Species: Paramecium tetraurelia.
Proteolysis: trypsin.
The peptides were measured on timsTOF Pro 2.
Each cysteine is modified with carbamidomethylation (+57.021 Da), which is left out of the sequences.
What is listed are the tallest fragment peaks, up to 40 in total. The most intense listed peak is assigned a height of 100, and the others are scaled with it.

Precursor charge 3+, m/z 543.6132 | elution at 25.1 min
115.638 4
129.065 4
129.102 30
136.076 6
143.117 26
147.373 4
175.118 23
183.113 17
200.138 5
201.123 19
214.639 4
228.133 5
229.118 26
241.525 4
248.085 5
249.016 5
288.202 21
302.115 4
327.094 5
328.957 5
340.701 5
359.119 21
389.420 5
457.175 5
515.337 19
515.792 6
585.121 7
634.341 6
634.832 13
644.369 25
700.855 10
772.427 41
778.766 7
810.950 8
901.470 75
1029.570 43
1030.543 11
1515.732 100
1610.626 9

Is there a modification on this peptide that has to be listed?
Negative.

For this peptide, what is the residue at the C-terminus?
It is arginine (R).

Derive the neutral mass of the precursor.
1627.818 Da. Working: subtract the proton mass 1.00728 from the m/z, then multiply by 3.

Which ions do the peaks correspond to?
175.118 y1
200.138 internal-NI-CO
201.123 a2
228.133 internal-NI
229.118 b2
288.202 y2
359.119 internal-DDQ
634.341 y10-H2O²⁺
634.832 y10-NH3²⁺
644.369 y5
700.855 y11²⁺
772.427 y6
901.470 y7
1029.570 y8
1515.732 y12

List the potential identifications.
IDDQQKEQENILR
Conf.: 99%

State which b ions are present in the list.
b2.

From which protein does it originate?
CCHC-type domain-containing protein (GSPATT00001483001, A0CWW3), residues 522 to 534.

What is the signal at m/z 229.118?
mz=229.118; ion=b2; description=the first 2 residues (ID), charge 1+

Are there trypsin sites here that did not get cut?
No cut occurred after K6, so the count is 1.